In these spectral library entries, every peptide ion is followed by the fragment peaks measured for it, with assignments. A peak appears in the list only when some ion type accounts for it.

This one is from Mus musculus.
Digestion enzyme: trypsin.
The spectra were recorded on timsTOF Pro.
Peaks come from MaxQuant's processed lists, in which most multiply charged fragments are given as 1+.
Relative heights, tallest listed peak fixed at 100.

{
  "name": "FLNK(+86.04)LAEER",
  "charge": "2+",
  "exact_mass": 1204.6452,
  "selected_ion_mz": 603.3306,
  "peak_mz": [1205.654,945.501,617.326,504.243,831.466,589.335,1058.583,702.414,756.434,433.204,561.340,415.194,486.234,261.159,684.407,1031.530,286.151],
  "intensity": [100,30,25,21,16,11,8,4,4,3,2,2,2,2,2,2,1],
  "label": ["precursor","y_7","y_5","y_4","y_6","b_4","y_8","b_5","b_6-NH3","y_3","a_4","y_3-H2O","y_4-H2O","b_2","b_5-H2O","b_8","y_2-H2O"]
}
Match confidence: strong

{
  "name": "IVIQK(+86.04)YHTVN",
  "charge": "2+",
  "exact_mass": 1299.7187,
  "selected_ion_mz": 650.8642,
  "peak_mz": [1300.721,1088.575,633.296,975.489,847.428,1071.537,957.468,470.234,213.158,456.280,479.735,1069.597,488.252,454.301,1168.669,1150.646,829.404],
  "intensity": [100,37,22,21,15,12,6,6,4,4,4,4,3,3,3,2,1],
  "label": ["precursor","y_8","y_5","y_7","y_6","y_8-NH3","y_7-H2O","y_4","b_2","internal IQK(+86.04)","y_7-NH3^2+","b_8","y_7^2+","b_4","b_9","b_9-H2O","y_6-H2O"]
}
Match confidence: strong